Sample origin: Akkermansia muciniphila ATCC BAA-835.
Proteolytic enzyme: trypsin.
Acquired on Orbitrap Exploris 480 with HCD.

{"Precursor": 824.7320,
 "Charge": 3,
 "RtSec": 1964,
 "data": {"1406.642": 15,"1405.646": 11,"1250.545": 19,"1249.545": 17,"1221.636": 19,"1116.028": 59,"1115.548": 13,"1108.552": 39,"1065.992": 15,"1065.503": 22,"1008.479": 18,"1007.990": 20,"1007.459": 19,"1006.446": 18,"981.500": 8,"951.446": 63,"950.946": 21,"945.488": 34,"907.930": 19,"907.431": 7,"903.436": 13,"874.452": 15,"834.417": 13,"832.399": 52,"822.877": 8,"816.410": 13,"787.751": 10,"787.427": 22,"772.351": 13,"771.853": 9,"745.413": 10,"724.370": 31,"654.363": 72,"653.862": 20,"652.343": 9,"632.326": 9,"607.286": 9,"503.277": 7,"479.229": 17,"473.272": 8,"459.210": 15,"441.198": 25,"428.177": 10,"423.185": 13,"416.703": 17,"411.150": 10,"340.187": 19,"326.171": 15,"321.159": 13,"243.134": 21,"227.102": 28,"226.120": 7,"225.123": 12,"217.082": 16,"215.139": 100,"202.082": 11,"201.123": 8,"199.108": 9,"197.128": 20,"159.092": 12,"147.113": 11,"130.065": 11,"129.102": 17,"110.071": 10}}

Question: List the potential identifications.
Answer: EITDISGLTHGVGWCAPQQGTC[Propionamide]K, fairly high

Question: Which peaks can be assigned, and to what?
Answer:
a2: 215.139
y7: 832.399
b4-H2O: 441.198
b2: 243.134
y18++: 950.946
y11 isotope: 1250.545
y9: 1006.446
y7++: 416.703
y1-H2O: 129.102
y11: 1249.545
y4: 479.229
b4: 459.210
b3-H2O: 326.171
y13 isotope: 1406.642
y2: 321.159
y8: 903.436
y14++ isotope: 772.351
b2-H2O: 225.123
imm W: 159.092
y13: 1405.646
y1: 147.113
imm H: 110.071
y5: 607.286
y14++: 771.853
y17++: 907.431

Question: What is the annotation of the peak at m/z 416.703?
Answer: What appears at m/z 416.703 is y7++, namely the last 7 residues (PQQGTCK), charge 2+.